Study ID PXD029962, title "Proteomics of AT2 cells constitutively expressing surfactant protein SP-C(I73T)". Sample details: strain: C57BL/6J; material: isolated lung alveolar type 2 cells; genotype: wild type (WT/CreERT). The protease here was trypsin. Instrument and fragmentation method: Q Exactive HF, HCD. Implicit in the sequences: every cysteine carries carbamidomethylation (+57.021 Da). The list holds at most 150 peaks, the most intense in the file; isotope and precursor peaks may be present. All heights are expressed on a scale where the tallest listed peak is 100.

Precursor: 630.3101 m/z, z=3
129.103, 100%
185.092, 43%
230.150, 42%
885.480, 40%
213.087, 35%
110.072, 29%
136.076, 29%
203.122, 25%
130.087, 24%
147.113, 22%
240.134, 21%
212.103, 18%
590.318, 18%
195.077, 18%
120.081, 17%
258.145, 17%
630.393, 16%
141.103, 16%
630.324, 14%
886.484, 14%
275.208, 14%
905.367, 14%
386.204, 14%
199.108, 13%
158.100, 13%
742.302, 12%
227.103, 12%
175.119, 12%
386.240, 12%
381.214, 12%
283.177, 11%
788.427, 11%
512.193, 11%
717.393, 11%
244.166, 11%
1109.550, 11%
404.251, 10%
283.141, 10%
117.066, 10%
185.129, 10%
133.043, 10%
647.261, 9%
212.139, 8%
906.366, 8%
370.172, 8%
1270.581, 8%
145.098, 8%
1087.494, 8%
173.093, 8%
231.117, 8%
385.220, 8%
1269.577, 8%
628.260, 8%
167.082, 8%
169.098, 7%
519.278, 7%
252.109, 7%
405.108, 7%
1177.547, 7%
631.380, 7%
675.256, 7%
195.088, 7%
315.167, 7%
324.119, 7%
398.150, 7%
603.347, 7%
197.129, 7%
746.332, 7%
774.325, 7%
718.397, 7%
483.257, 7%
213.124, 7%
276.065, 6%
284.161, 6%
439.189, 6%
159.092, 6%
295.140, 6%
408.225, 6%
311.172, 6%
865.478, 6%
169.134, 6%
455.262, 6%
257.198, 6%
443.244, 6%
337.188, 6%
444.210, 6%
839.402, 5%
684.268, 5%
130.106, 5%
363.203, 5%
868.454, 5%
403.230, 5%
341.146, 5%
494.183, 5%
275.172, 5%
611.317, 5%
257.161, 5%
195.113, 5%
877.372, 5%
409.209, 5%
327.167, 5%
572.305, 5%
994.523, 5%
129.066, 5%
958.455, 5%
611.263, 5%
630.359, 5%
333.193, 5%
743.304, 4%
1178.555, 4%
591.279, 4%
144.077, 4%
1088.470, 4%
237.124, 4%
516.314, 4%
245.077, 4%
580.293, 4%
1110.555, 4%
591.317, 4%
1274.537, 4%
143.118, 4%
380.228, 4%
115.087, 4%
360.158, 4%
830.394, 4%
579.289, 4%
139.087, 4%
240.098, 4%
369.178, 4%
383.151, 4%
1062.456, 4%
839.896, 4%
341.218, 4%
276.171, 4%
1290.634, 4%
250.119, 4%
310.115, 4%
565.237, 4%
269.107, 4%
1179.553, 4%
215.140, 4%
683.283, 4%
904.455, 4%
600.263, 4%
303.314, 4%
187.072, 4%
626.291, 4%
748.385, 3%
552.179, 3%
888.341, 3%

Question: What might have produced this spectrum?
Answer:
- MVEMHNYVPANSLQQK 99%

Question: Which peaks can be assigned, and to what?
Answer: 110.072 -> imm H; 129.103 -> y1-H2O; 130.087 -> y1-NH3; 130.106 -> y1-H2O M+1; 136.076 -> imm Y; 147.113 -> y1; 203.122 -> a2; 231.117 -> b2; 257.161 -> y2-H2O; 258.145 -> y2-NH3; 275.172 -> y2; 283.141 -> int. PAN; 315.167 -> int. NSL; 360.158 -> b3; 370.172 -> int. PANS; 383.151 -> int. MHN; 385.220 -> y3-H2O; 386.204 -> y3-NH3; 398.150 -> int. EMH; 403.230 -> y3; 443.244 -> y8^2; 483.257 -> int. PANSL; 512.193 -> int. EMHN; 516.314 -> y4; 600.263 -> a5; 603.347 -> y5; 611.317 -> int. PANSLQ; 628.260 -> b5; 717.393 -> y6; 718.397 -> y6 M+1; 742.302 -> b6; 743.304 -> b6 M+1; 788.427 -> y7; 868.454 -> y8-NH3; 877.372 -> a7; 885.480 -> y8; 886.484 -> y8 M+1; 888.341 -> b7-NH3; 905.367 -> b7; 906.366 -> b7 M+1

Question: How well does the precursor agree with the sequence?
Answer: The error is +6.0 ppm, given a calculated m/z of 630.3063.

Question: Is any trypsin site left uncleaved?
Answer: No, none.